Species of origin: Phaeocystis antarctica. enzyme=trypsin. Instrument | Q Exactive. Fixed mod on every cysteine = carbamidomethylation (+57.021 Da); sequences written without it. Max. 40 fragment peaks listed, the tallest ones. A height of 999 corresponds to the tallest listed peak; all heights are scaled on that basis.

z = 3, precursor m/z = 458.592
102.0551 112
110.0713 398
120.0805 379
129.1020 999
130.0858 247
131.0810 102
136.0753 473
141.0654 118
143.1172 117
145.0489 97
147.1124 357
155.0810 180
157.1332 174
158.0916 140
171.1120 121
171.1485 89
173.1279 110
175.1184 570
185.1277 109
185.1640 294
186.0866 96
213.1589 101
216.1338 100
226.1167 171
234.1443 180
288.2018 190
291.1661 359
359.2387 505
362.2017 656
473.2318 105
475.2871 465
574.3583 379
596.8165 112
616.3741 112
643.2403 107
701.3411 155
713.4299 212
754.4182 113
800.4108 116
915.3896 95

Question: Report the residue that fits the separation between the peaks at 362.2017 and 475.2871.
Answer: That is a gap of 113.0854, so it matches leucine or isoleucine (L/I) (residue mass 113.0841).

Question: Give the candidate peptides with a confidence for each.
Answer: IDKEGSAVVIAGSK (99%)

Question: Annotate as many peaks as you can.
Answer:
147.1124: y1
234.1443: y2
291.1661: y3
362.2017: y4
475.2871: y5
574.3583: y6
701.3411: b7
800.4108: b8
129.1020: y1-H2O
130.0858: y1-NH3
216.1338: y2-H2O
102.0551: imm(E)

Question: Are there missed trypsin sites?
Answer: The number of missed sites is 1: after K3.

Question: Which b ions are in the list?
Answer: b7 and b8.